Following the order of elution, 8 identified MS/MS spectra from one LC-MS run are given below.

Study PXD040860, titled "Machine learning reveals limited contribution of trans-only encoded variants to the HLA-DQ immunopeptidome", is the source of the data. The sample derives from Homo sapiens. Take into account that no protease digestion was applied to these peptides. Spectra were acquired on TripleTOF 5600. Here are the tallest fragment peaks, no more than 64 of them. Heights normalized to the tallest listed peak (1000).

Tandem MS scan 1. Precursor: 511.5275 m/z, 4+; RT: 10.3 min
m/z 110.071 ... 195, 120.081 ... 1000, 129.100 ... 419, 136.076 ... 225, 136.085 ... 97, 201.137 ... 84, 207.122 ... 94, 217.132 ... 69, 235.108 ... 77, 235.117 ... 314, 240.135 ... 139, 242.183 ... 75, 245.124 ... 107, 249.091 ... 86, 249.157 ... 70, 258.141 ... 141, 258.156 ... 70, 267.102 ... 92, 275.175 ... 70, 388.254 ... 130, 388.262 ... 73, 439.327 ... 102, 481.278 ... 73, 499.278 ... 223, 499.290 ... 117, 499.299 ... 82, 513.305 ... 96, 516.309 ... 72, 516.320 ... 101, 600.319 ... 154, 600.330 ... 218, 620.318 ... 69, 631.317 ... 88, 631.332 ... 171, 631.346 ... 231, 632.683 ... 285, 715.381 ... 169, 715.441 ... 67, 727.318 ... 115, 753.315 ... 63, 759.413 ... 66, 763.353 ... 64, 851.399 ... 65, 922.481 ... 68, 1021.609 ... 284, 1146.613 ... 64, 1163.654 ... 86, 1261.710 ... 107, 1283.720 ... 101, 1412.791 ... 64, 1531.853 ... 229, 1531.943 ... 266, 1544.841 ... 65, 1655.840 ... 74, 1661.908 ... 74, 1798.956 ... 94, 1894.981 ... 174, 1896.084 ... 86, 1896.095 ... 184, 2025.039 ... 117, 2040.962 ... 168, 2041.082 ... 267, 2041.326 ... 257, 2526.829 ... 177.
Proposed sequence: FPHEQKIKLYQDQLQK, probability 0.99
Interpreted peaks: [(110.071, "imm H"), (120.081, "imm F"), (136.076, "imm Y"), (217.132, "a2"), (245.124, "b2"), (258.141, "y2-NH3"), (275.175, "y2"), (388.254, "y3"), (499.290, "y4-NH3"), (516.309, "y4"), (600.330, "y14 3+"), (620.318, "int. PHEQK"), (631.346, "y5"), (632.683, "y15 3+"), (759.413, "y6"), (922.481, "y7"), (1146.613, "y9-NH3"), (1163.654, "y9"), (1412.791, "b11"), (1655.840, "b13"), (1661.908, "y13"), (1798.956, "y14")]

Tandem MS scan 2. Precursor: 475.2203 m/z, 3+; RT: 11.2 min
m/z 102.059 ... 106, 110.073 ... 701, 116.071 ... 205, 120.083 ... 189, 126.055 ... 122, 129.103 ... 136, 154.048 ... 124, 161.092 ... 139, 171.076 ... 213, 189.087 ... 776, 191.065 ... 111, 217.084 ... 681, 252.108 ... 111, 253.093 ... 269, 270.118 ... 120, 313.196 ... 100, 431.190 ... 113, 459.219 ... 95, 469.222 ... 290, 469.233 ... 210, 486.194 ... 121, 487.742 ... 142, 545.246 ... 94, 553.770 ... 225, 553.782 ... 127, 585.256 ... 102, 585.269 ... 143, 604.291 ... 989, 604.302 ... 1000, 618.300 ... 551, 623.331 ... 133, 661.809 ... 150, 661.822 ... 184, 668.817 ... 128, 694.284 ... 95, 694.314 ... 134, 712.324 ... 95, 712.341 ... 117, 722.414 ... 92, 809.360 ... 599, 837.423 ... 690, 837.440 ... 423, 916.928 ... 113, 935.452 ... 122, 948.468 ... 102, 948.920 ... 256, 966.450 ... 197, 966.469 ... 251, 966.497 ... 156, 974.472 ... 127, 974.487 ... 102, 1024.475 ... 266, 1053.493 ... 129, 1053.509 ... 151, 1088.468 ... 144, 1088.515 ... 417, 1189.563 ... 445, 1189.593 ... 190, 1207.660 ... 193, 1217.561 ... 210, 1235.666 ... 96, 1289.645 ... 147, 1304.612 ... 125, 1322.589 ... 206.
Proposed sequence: SEGVRYFVDHNT, probability 0.99
Interpreted peaks: [(110.073, "imm H"), (120.083, "imm F"), (189.087, "a2"), (217.084, "b2"), (313.196, "int. GVR"), (469.222, "prec-H2O 3+"), (486.194, "y4"), (585.269, "y5"), (604.291, "y10 2+"), (668.817, "y11 2+"), (1053.493, "b9"), (1189.563, "y10-H2O"), (1304.612, "b11")]

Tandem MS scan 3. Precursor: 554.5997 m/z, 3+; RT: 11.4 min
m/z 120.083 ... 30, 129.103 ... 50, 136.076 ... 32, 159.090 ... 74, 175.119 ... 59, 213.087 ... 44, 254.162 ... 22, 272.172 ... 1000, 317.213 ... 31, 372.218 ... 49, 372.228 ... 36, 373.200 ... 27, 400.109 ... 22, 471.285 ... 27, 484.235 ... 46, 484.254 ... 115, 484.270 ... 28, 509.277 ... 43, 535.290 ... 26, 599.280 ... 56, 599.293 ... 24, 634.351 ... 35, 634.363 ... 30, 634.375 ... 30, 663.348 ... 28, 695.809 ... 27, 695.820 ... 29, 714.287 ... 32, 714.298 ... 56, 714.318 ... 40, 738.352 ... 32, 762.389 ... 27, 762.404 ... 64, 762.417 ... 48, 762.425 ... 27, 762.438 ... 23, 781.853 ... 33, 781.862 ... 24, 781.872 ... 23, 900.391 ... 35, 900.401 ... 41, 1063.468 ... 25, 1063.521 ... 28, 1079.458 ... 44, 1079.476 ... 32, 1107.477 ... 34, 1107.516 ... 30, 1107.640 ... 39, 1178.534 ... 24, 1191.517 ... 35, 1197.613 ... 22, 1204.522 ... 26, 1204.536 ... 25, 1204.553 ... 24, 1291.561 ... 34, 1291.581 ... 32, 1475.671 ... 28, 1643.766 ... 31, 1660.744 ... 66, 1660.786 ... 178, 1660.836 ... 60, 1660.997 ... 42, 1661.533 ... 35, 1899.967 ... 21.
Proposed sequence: VSGKVYQWDDPDPR, probability 0.99
Interpreted peaks: [(136.076, "imm Y"), (159.090, "imm W"), (175.119, "y1"), (213.087, "int. DP"), (254.162, "y2-H2O"), (272.172, "y2"), (372.228, "b4"), (373.200, "b7-NH3 2+"), (471.285, "b5"), (484.254, "y4"), (599.280, "y5"), (634.351, "b6"), (695.820, "b12 2+"), (714.298, "y6"), (738.352, "y12 2+"), (762.417, "b7"), (781.862, "y13 2+"), (900.391, "y7"), (1063.521, "b9"), (1178.534, "b10"), (1191.517, "y9"), (1475.671, "y12")]

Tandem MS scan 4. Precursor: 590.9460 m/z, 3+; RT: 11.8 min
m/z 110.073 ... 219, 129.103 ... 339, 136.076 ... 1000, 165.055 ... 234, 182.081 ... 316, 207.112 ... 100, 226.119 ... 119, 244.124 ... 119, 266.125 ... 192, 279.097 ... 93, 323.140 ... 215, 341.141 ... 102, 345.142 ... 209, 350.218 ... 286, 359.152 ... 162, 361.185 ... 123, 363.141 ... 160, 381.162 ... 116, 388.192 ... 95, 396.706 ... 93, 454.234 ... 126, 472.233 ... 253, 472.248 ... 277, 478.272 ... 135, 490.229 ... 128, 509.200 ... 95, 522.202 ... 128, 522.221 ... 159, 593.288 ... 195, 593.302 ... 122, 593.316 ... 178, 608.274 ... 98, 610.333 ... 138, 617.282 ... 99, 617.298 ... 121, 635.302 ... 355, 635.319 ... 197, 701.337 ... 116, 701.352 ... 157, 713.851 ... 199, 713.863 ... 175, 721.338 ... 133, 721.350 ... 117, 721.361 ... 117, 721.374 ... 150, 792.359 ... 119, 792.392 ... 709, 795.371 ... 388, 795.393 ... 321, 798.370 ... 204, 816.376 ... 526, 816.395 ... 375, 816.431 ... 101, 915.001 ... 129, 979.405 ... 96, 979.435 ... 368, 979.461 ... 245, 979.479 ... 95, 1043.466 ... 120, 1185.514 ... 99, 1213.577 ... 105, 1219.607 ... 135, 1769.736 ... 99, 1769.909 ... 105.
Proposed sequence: IVHQDQAYDDKIYY, probability 0.99
Interpreted peaks: [(110.073, "imm H"), (136.076, "imm Y"), (182.081, "y1"), (266.125, "int. HQ"), (279.097, "int. YD"), (345.142, "y2"), (350.218, "b3"), (361.185, "b6 2+"), (388.192, "b7-NH3 2+"), (396.706, "b7 2+"), (478.272, "b4"), (490.229, "y7 2+"), (522.221, "int. YDDK"), (593.302, "b5"), (701.352, "y5"), (713.851, "b12 2+"), (721.361, "b6"), (792.392, "b7"), (795.393, "b13 2+"), (798.370, "y6-H2O"), (816.376, "y6"), (979.435, "y7"), (1185.514, "b10")]

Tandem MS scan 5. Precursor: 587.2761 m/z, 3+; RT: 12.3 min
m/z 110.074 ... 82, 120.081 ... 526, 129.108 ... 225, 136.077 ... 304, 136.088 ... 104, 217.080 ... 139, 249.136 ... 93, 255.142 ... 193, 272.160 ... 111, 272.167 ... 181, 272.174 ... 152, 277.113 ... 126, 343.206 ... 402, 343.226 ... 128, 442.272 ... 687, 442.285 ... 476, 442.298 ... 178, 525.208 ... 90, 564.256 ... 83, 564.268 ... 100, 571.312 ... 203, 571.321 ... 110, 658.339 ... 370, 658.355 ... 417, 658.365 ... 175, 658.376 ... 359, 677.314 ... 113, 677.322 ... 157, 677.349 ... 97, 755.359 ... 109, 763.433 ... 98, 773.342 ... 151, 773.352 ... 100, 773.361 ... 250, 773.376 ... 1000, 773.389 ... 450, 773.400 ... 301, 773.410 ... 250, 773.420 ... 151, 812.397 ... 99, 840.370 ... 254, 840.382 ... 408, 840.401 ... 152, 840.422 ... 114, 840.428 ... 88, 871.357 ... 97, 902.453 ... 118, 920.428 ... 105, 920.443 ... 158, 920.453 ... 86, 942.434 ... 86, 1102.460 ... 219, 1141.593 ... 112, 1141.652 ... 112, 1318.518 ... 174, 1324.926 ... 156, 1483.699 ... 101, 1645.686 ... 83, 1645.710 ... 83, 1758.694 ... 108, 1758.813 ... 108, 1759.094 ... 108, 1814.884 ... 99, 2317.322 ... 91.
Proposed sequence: FEKSANYFDSEVAPR, probability 0.99
Interpreted peaks: [(120.081, "imm F"), (136.077, "imm Y"), (255.142, "y2-NH3"), (272.174, "y2"), (277.113, "b2"), (343.206, "y3"), (442.272, "y4"), (571.321, "y5"), (658.355, "y6"), (677.322, "b6"), (755.359, "y7-H2O"), (773.376, "y7"), (840.382, "b7"), (902.453, "y8-H2O"), (920.443, "y8"), (1483.699, "y13")]

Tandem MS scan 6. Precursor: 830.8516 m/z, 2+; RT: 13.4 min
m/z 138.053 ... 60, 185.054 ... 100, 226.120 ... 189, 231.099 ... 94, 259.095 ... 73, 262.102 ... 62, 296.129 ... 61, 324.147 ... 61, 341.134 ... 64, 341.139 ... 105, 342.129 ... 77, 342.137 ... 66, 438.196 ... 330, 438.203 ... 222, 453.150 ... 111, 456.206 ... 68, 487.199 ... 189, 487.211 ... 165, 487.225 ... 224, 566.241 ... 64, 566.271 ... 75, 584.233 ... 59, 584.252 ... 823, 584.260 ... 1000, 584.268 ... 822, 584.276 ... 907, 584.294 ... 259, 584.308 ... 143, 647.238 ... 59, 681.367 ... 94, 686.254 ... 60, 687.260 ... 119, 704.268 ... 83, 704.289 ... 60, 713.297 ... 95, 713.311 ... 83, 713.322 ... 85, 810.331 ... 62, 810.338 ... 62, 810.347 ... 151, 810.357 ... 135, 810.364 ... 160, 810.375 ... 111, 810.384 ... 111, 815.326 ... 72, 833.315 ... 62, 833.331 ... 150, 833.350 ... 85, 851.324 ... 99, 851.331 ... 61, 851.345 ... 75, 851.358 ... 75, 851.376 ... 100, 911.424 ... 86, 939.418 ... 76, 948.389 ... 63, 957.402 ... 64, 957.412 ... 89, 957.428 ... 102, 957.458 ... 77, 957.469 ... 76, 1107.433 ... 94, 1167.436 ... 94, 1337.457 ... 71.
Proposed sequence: EETETNFPEPPQDQ, probability 0.99
Interpreted peaks: [(231.099, "a2"), (259.095, "b2"), (262.102, "y2"), (342.129, "b3-H2O"), (438.196, "int. PPQD"), (487.211, "y4"), (584.268, "y5"), (686.254, "b6-H2O"), (687.260, "b6-NH3"), (704.268, "b6"), (713.311, "y6"), (810.364, "y7"), (833.331, "b7-H2O"), (851.345, "b7"), (939.418, "y8-H2O"), (948.389, "b8"), (957.428, "y8")]

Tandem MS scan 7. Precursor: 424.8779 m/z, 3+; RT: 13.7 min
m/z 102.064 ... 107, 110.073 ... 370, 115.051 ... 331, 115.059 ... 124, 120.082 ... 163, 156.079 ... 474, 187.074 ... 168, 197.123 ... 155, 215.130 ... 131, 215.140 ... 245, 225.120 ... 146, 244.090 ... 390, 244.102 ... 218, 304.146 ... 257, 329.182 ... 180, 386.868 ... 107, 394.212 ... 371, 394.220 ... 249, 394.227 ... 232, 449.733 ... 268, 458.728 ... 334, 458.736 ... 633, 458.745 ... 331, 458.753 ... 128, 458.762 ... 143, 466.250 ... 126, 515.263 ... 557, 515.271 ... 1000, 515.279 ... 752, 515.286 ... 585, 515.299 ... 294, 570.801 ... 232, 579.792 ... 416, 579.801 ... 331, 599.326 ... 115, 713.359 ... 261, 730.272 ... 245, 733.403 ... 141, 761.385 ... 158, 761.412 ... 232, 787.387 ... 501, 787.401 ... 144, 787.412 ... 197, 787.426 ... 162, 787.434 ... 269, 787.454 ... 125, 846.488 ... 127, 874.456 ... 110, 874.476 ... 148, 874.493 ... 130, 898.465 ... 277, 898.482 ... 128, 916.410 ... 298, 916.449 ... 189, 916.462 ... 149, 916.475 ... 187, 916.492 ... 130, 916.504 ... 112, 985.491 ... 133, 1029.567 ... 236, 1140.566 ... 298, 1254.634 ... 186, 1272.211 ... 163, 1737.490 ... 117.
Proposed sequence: GGEIEGFRLSAH, probability 0.90
Interpreted peaks: [(110.073, "imm H"), (115.051, "b2"), (120.082, "imm F"), (156.079, "y1"), (244.090, "b3"), (386.868, "y10 3+"), (394.212, "y7 2+"), (449.733, "y8-H2O 2+"), (458.736, "y8 2+"), (515.263, "b10-NH3 2+"), (515.279, "y9 2+"), (570.801, "y10-H2O 2+"), (579.801, "y10 2+"), (713.359, "y6-NH3"), (787.426, "y7"), (898.465, "y8-H2O"), (916.462, "y8"), (1029.567, "y9"), (1140.566, "y10-H2O")]

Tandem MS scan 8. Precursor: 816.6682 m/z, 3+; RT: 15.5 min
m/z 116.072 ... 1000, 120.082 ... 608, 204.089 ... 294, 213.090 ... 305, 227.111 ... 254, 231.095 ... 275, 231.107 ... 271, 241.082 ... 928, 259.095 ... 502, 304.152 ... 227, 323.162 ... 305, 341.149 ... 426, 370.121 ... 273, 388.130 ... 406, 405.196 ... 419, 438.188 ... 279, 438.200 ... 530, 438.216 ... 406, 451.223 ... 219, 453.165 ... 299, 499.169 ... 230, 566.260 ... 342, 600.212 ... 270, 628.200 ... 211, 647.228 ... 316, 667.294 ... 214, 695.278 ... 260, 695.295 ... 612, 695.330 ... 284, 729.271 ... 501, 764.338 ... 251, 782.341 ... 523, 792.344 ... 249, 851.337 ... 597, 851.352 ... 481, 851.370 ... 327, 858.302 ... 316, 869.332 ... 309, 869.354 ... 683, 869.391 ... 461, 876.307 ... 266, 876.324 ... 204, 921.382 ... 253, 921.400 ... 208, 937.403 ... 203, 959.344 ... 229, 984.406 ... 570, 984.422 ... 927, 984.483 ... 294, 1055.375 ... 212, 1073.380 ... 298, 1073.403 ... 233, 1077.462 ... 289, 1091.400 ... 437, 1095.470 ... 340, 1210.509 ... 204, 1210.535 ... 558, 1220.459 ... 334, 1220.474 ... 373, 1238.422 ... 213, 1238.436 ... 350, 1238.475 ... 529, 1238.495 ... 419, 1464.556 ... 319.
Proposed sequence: EEEEETETNFPEPPQDQESSP, probability 0.90
Interpreted peaks: [(116.072, "y1"), (120.082, "imm F"), (231.095, "a2"), (241.082, "b2-H2O"), (259.095, "b2"), (370.121, "b3-H2O"), (388.130, "b3"), (438.200, "int. PPQD"), (499.169, "b4-H2O"), (566.260, "int. PPQDQ"), (628.200, "b5-H2O"), (695.295, "int. PPQDQE"), (729.271, "b6-H2O"), (858.302, "b7-H2O"), (869.354, "y8-H2O"), (876.307, "b7"), (959.344, "b8-H2O"), (984.422, "y9"), (1073.380, "b9-H2O"), (1091.400, "b9"), (1095.470, "y10-H2O"), (1210.535, "y11"), (1220.459, "b10-H2O"), (1238.475, "b10"), (1464.556, "b12")]